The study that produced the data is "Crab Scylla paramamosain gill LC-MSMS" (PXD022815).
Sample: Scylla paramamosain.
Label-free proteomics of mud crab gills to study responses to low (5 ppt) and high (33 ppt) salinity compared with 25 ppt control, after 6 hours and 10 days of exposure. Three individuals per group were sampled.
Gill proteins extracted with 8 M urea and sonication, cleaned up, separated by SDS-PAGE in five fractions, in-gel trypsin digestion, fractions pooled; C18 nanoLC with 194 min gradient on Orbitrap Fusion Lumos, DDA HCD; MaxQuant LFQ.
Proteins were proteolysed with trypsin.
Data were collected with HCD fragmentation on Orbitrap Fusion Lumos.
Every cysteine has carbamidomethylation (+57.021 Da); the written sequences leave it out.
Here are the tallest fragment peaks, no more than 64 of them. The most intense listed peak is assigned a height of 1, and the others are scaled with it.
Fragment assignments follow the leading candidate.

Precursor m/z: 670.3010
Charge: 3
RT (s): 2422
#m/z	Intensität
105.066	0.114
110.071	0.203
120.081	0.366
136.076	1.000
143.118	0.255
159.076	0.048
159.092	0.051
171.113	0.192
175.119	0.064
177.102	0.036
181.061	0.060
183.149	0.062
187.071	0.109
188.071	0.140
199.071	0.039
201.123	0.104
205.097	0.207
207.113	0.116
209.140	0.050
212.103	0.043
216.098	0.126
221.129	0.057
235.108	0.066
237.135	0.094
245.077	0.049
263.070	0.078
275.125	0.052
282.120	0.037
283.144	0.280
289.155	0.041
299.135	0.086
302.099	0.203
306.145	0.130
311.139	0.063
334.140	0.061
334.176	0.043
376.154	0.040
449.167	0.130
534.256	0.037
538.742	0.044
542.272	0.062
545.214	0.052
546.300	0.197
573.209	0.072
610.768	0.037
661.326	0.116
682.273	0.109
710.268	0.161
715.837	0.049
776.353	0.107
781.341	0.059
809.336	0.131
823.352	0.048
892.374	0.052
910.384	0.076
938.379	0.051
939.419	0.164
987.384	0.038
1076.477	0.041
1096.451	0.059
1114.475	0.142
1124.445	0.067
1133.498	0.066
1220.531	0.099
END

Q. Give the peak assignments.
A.
imm. H: 110.071
imm. F: 120.081
imm. Y: 136.076
SA internal: 159.076
y(1): 175.119
b(2)-NH3: 199.071
LS internal: 201.123
b(2): 216.098
SGH internal: 282.120
b(3)-H2O: 299.135
y(10)²⁺: 538.742
y(6): 546.300
y(12)²⁺: 610.768
y(7): 661.326
y(14)²⁺: 715.837
y(8): 776.353
y(9): 939.419
y(10): 1076.477
y(11): 1133.498
y(12): 1220.531

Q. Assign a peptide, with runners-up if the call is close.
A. {"SQTFDPLSGHYDDGGVSAR": "fairly high, 90%"}

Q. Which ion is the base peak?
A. The ion imm. Y accounts for m/z 136.076: the immonium ion of tyrosine.

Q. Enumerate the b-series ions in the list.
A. b2.

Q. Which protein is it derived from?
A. Hemocyanin subunit 1 (A0A0U1ZVT9), residues 58 to 76 (shared; other genes: 1).